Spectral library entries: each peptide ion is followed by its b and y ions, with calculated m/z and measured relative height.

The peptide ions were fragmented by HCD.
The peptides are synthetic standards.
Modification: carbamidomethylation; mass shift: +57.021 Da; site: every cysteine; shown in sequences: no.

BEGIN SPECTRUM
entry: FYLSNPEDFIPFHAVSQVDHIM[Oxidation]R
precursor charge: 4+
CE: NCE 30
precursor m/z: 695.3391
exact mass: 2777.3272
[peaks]
175.119  3 = y1+
311.139  42 = b2+
424.223  8 = b3+
436.887  5 = y11+++
511.255  3 = b4+
518.261  17 = y13+++
550.779  2 = y9++
572.297  14 = y4+
586.298  9 = y10++
625.298  2 = b5+
654.828  11 = y11++
686.335  2 = y17+++
687.324  9 = y5+
718.686  60 = y18+++
756.700  3 = y19+++
776.888  100 = y13++
786.393  4 = y6+
833.430  15 = y14++
906.964  11 = y15++
914.451  2 = y7+
932.949  7 = b16++
964.478  29 = y16++
966.420  2 = b8+
996.978  2 = b17++
1001.483  15 = y8+
1028.999  8 = y17++
1077.526  23 = y18++
1100.552  7 = y9+
1171.589  7 = y10+
END SPECTRUM

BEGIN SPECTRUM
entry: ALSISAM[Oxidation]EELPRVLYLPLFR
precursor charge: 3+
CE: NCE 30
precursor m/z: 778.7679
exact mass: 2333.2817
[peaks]
175.119  7 = y1+
185.128  23 = b2+
272.160  16 = b3+
637.393  15 = y10++
693.935  7 = y11++
758.456  8 = y12++
822.977  11 = y13++
896.495  21 = y14++
932.013  21 = y15++
975.529  100 = y16++
1032.072  8 = y17++
1075.588  51 = y18++
END SPECTRUM

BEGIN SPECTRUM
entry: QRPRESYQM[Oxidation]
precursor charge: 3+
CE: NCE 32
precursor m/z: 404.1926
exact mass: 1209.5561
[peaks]
166.053  59 = y1+
269.664  10 = b4++
285.167  20 = b2+
334.185  20 = b5++
377.701  98 = b6++
459.233  100 = b7++
523.262  40 = b8++
END SPECTRUM

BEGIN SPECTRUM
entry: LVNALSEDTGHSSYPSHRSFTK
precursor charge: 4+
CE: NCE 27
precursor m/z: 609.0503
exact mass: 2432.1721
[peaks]
147.113  4 = y1+
213.160  28 = b2+
327.203  7 = b3+
398.240  8 = b4+
480.257  6 = y8++
497.576  2 = y13+++
511.324  2 = b5+
531.259  8 = y14+++
569.280  1 = b11++
569.601  4 = y15+++
605.304  3 = y10++
612.615  8 = y16+++
638.362  2 = y5+
641.626  54 = y17+++
648.820  7 = y11++
679.320  53 = y18+++
703.000  29 = y19+++
717.350  5 = y12++
729.347  7 = b20+++
741.014  59 = y20+++
745.860  9 = y13++
774.037  11 = y21+++
796.384  14 = y14++
853.898  19 = y15++
918.419  19 = y16++
959.506  5 = y8+
961.935  100 = y17++
1018.477  46 = y18++
1053.996  5 = y19++
END SPECTRUM

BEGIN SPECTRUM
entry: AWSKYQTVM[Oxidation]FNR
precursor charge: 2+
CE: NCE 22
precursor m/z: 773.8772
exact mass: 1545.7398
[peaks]
175.119  11 = y1+
258.124  19 = b2+
289.162  5 = y2+
345.156  14 = b3+
436.230  10 = y3+
473.251  16 = b4+
583.266  23 = y4+
601.803  23 = y9++
636.314  27 = b5+
645.319  100 = y10++
682.334  10 = y5+
738.359  14 = y11++
764.373  54 = b6+
783.382  32 = y6+
865.420  8 = b7+
911.440  46 = y7+
964.489  11 = b8+
1074.504  73 = y8+
1111.524  4 = b9+
1202.599  9 = y9+
1258.593  7 = b10+
1289.631  22 = y10+
1372.635  6 = b11+
END SPECTRUM

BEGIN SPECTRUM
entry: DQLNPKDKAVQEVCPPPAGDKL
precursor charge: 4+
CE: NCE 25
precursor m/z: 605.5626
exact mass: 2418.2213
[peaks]
132.102  9 = y1+
244.093  19 = b2+
260.197  4 = y2+
349.198  10 = y7++
357.177  12 = b3+
397.724  62 = y8++
432.245  8 = y4+
456.237  9 = b12+++
471.220  10 = b4+
477.739  8 = y9++
489.260  8 = b13+++
503.282  13 = y5+
542.603  16 = b14+++
600.335  100 = y6+
683.852  13 = b12++
697.388  33 = y7+
733.386  48 = b13++
794.441  37 = y8+
813.401  94 = b14++
954.471  5 = y9+
1109.595  4 = b10+
END SPECTRUM

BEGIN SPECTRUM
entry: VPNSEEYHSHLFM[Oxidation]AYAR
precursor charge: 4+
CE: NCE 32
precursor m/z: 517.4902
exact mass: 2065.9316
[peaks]
175.119  21 = y1+
197.128  14 = b2+
205.113  3 = y3++
246.156  23 = y2+
311.171  1 = b3+
314.150  9 = y5++
387.684  21 = y6++
409.219  43 = y3+
416.870  7 = y10+++
444.226  7 = y7++
471.224  14 = y11+++
480.257  100 = y4+
480.890  3 = b12+++
512.755  11 = y8++
556.271  18 = y9++
586.263  23 = y14+++
590.755  22 = b10++
624.277  16 = y15+++
624.801  25 = y10++
627.292  64 = y5+
647.297  10 = b11++
656.289  6 = b6+
656.628  58 = y16+++
706.332  23 = y11++
720.831  3 = b12++
770.854  18 = y12++
774.360  30 = y6+
794.348  7 = b13++
835.375  13 = y13++
878.891  44 = y14++
887.444  18 = y7+
935.912  29 = y15++
956.411  3 = b8+
1024.503  11 = y8+
1111.535  11 = y9+
1248.594  3 = y10+
END SPECTRUM

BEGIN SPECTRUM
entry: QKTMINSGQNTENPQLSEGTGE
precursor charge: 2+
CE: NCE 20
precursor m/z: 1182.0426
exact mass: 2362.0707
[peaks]
306.130  3 = y3+
363.151  9 = y4+
489.249  4 = b4+
492.194  19 = y5+
579.226  66 = y6+
602.333  6 = b5+
692.310  24 = y7+
716.376  5 = b6+
803.408  5 = b7+
820.368  3 = y8+
836.391  3 = b15++
892.933  11 = b16++
917.421  100 = y9+
936.449  7 = b17++
988.488  6 = b9+
1000.971  31 = b18++
1029.481  11 = b19++
1031.464  34 = y10+
1080.005  33 = b20++
1102.531  9 = b10+
1108.516  14 = b21++
1160.507  7 = y11+
1203.579  6 = b11+
1261.554  6 = y12+
1332.621  21 = b12+
1375.597  7 = y13+
1446.664  48 = b13+
1543.717  3 = b14+
1560.677  7 = y15+
1647.709  4 = y16+
1671.776  9 = b15+
1761.752  9 = y17+
1784.860  24 = b16+
1871.892  6 = b17+
END SPECTRUM